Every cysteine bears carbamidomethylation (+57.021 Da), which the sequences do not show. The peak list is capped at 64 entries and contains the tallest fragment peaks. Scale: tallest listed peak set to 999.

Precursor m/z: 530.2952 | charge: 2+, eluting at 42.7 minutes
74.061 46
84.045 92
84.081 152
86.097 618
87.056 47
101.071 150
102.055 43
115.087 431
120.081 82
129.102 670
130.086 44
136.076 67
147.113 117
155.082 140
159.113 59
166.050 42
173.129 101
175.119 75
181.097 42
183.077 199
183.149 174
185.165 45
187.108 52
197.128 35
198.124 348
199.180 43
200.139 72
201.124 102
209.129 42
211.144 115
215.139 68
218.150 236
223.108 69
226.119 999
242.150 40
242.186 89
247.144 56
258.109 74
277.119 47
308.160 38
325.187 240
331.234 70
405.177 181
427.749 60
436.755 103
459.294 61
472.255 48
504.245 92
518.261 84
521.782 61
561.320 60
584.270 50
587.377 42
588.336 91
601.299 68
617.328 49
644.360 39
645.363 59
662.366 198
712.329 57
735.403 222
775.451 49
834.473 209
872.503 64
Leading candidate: (+26)-AQVFEQLKA
How sure: 85%
PTMs: an acetaldehyde adduct on the N-terminus; Precursor error: -0.2 ppm; Backbone bonds with an ion: 6 of 8; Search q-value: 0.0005; Protein's organism: Synechocystis sp.; Order not fixed by the main ion series: A1-Q2, K8-A9
Assignments: imm(E-H2O) at 84.05, imm(K-NH3) at 84.08, imm(L/I) at 86.10, imm(Q) at 101.07, imm(E) at 102.06, imm(F) at 120.08, a2 at 198.12, y2-H2O at 200.14, y2-NH3 at 201.12, y2 at 218.15, b2 at 226.12, int(QL) at 242.15, int(LK) at 242.19, int(VF) at 247.14, int(EQ) at 258.11, int(FE) at 277.12, b3-NH3 at 308.16, b3 at 325.19, y3 at 331.23, int(FEQ) at 405.18, y4 at 459.29, b4 at 472.26, int(QVFE) at 504.25, int(FEQL) at 518.26, precursor-NH3++ at 521.78, b5-NH3 at 584.27, y5 at 588.34, b5 at 601.30, b6-NH3 at 712.33, y6 at 735.40, y7 at 834.47

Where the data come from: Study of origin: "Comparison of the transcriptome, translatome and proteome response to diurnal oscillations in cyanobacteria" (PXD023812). The sample was taken from Synechocystis sp. PCC 6803 substr. GT-I. Sample details: strain: PCC 6803 substrain GT-I; material: cells; medium: BG-11; setting: turbidostat photobioreactor, artificial day-night light regime, 7% CO2. Digestion was done with trypsin. Spectra were acquired by HCD fragmentation; the instrument was Q Exactive HF.